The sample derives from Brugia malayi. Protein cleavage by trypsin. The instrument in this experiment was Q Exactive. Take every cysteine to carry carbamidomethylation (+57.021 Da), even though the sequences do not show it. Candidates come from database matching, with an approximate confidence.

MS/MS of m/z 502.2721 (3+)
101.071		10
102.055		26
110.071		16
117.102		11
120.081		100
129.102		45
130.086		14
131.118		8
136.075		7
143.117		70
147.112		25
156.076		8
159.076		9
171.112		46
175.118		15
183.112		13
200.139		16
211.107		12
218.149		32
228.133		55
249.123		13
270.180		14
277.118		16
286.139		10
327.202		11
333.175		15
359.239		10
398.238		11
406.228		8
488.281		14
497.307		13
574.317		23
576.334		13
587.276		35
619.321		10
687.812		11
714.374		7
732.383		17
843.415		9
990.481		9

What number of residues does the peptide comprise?
It contains 15 residues.

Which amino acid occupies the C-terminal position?
K, that is, lysine.

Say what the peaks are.
147.11 is y1 +K, 218.15 is y2 +A, 333.18 is y3 +D, 574.32 is y6 +AGI, 732.38 is y8 +GT, 171.11 is b2 +AV, 270.18 is b3 +V, 398.24 is b4 +Q, 497.31 is b5 +V, 129.10 is y1-H2O, 130.09 is y1-NH3, 200.14 is y2-H2O, 714.37 is y8-H2O, 843.42 is y9-H2O, 990.48 is y10-H2O, 143.12 is a2, 159.08 is internal GT, 228.13 is internal VQ, 249.12 is internal FE-CO, 277.12 is internal FE, 286.14 is internal GID, 327.20 is internal VVQ, 101.07 is imm(Q), 102.06 is imm(E), 120.08 is imm(F)

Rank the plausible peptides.
AVVQVFEGTAGIDAK
Posterior probability: 0.99
Close rivals: none in contention